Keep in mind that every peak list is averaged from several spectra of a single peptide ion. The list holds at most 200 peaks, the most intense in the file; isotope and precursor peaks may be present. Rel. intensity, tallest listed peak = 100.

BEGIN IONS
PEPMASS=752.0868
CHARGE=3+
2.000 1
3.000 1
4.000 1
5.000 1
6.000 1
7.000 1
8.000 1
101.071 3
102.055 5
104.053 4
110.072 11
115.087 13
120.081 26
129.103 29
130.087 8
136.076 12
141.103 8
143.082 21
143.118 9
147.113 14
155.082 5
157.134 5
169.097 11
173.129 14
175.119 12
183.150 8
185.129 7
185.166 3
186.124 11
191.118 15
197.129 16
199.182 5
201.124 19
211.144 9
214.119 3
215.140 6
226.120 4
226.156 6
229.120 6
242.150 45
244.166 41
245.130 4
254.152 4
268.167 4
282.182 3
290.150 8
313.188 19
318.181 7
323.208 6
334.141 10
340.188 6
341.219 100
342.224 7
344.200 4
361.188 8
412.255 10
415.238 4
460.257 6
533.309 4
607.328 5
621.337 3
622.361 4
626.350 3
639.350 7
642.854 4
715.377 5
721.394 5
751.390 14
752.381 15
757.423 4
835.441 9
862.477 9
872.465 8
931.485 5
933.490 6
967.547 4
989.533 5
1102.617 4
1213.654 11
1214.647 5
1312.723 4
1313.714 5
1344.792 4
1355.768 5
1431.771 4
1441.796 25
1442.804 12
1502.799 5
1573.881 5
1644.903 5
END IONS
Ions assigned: [(147.113, "y1 +K"), (244.166, "y2 +P"), (341.219, "y3 +P"), (412.255, "y4 +A"), (626.350, "y6 +DV"), (989.533, "y9 +VE[Cation:Na]I"), (1102.617, "y10 +I"), (1441.796, "y13 +PLE"), (721.394, "y13^2"), (862.477, "y16^2 +PGK"), (143.082, "b2 +AA"), (242.150, "b3 +V"), (313.188, "b4 +A"), (460.257, "b5 +F"), (872.465, "b17^2"), (129.103, "y1-18"), (130.087, "y1-17"), (226.156, "y2-18"), (323.208, "y3-18"), (1213.654, "y11-18"), (607.328, "y11-18^2"), (115.087, "a2"), (141.103, "int. AP-28"), (155.082, "int. PG"), (169.097, "int. AP"), (183.150, "int. PL-28"), (186.124, "int. GK"), (201.124, "int. ID-28"), (211.144, "int. PL"), (226.120, "int. APG"), (229.120, "int. ID"), (268.167, "int. VAP"), (290.150, "int. AFA"), (318.181, "int. VAF"), (340.188, "int. PLE"), (622.361, "int. PGKPLE"), (102.055, "imm E"), (120.081, "imm F"), (342.224, "y3 iso1"), (1214.647, "y11-18 iso1"), (1442.804, "y13 iso1")]
Assignment: AAVAFAPGKPLEIVEIDVAPPK and a sodium ion in place of a proton (+21.982 Da), position not fixed by the fragments (0.99)
Species: Escherichia coli

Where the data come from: The analysed material came from Escherichia coli. Fragmentation by HCD.